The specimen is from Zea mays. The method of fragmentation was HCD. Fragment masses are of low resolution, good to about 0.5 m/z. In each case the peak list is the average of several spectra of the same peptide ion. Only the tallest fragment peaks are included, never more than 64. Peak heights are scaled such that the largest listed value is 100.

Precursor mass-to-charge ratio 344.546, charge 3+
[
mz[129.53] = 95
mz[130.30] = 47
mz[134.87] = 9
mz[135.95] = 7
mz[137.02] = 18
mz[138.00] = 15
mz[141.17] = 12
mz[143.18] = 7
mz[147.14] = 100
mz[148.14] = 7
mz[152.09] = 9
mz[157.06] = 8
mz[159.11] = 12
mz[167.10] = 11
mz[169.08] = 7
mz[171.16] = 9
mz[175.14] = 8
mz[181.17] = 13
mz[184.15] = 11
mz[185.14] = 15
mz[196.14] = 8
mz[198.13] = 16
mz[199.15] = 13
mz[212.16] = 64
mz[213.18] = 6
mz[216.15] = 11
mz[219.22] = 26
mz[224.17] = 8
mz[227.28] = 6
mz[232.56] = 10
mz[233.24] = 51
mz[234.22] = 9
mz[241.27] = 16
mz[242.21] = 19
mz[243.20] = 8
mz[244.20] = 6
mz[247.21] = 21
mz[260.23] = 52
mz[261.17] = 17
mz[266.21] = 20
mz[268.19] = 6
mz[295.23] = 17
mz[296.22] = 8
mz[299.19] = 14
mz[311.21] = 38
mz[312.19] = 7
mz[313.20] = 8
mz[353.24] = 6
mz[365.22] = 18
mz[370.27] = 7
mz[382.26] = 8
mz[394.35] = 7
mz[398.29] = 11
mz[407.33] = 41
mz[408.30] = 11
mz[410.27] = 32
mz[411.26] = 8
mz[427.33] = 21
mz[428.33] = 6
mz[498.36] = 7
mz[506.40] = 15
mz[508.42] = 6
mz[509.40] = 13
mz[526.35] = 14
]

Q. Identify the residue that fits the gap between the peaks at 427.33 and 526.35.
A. A difference of 99.02 is observed; it matches valine (V), residue mass 99.07.

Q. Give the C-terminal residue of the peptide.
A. Lysine (K)

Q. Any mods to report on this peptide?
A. No, nothing to report.

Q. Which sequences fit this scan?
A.
  KSPNVVFLK (0.99)

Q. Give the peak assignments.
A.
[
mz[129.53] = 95 unassigned
mz[130.30] = 47 unassigned
mz[134.87] = 9 unassigned
mz[135.95] = 7 unassigned
mz[137.02] = 18 unassigned
mz[138.00] = 15 unassigned
mz[141.17] = 12 unassigned
mz[143.18] = 7 unassigned
mz[147.14] = 100 y1
mz[148.14] = 7 unassigned
mz[152.09] = 9 unassigned
mz[157.06] = 8 unassigned
mz[159.11] = 12 unassigned
mz[167.10] = 11 unassigned
mz[169.08] = 7 unassigned
mz[171.16] = 9 unassigned
mz[175.14] = 8 unassigned
mz[181.17] = 13 unassigned
mz[184.15] = 11 unassigned
mz[185.14] = 15 unassigned
mz[196.14] = 8 unassigned
mz[198.13] = 16 b2-H2O
mz[199.15] = 13 unassigned
mz[212.16] = 64 unassigned
mz[213.18] = 6 unassigned
mz[216.15] = 11 b2
mz[219.22] = 26 unassigned
mz[224.17] = 8 unassigned
mz[227.28] = 6 unassigned
mz[232.56] = 10 unassigned
mz[233.24] = 51 unassigned
mz[234.22] = 9 unassigned
mz[241.27] = 16 unassigned
mz[242.21] = 19 y2-H2O
mz[243.20] = 8 unassigned
mz[244.20] = 6 unassigned
mz[247.21] = 21 unassigned
mz[260.23] = 52 y2
mz[261.17] = 17 unassigned
mz[266.21] = 20 unassigned
mz[268.19] = 6 unassigned
mz[295.23] = 17 b3-H2O
mz[296.22] = 8 unassigned
mz[299.19] = 14 unassigned
mz[311.21] = 38 unassigned
mz[312.19] = 7 unassigned
mz[313.20] = 8 unassigned
mz[353.24] = 6 unassigned
mz[365.22] = 18 unassigned
mz[370.27] = 7 unassigned
mz[382.26] = 8 unassigned
mz[394.35] = 7 unassigned
mz[398.29] = 11 unassigned
mz[407.33] = 41 y3
mz[408.30] = 11 y3 iso1
mz[410.27] = 32 unassigned
mz[411.26] = 8 unassigned
mz[427.33] = 21 b4
mz[428.33] = 6 b4 iso1
mz[498.36] = 7 unassigned
mz[506.40] = 15 y4
mz[508.42] = 6 unassigned
mz[509.40] = 13 unassigned
mz[526.35] = 14 b5
]

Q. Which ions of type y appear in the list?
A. y1, y2, y3 and y4.

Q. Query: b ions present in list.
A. b2, b4 and b5.

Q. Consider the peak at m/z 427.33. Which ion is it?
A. The peak at m/z 427.33 is the ion b4, which here means the first 4 residues (KSPN), charge 1+.

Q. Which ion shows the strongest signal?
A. m/z 147.14 corresponds to y1, i.e. the last residue (K), charge 1+.